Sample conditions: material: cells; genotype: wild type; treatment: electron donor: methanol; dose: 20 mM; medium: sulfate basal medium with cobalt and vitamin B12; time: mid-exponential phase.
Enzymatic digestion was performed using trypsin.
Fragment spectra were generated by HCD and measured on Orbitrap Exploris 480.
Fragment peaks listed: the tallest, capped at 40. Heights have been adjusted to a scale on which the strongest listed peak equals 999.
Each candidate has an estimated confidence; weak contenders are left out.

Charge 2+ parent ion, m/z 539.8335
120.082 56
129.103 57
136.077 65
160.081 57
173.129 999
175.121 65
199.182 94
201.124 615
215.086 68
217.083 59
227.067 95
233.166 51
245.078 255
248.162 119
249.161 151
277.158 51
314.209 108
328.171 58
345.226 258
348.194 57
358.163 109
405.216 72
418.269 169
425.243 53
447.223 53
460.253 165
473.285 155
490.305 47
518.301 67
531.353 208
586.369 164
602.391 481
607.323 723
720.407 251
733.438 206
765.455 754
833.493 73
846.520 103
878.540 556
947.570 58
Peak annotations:
  129.103 y1-18
  136.077 immonium Y
  173.129 a2
  201.124 b2
  248.162 y2
  249.161 LY-28 internal
  277.158 LY internal
  314.209 b3
  348.194 LYA internal
  405.216 YALG internal
  418.269 y4
  531.353 y5
  602.391 y6
  765.455 y7
  878.540 y8
Rank 1: SLLYALGLTK
Assignment confidence: 99%
Mods: none
Molecular formula: C51H87N11O14
Monoisotopic mass: 1077.6434 Da
Precursor mass error: +8.4 ppm
Share of listed intensity explained: 57%
Cleavages seen: 6 of 9
Precursor neutral mass: 1077.652 Da
Order not fixed by the main ion series: S1-L2, G7-L8, T9-K10
Looks chimeric with: EDLIFDLGR [z=2] - y1 175.121, b2 245.078, y3 345.226, b3 358.163, y4 460.253, y5 607.323, y6 720.407, y7 833.493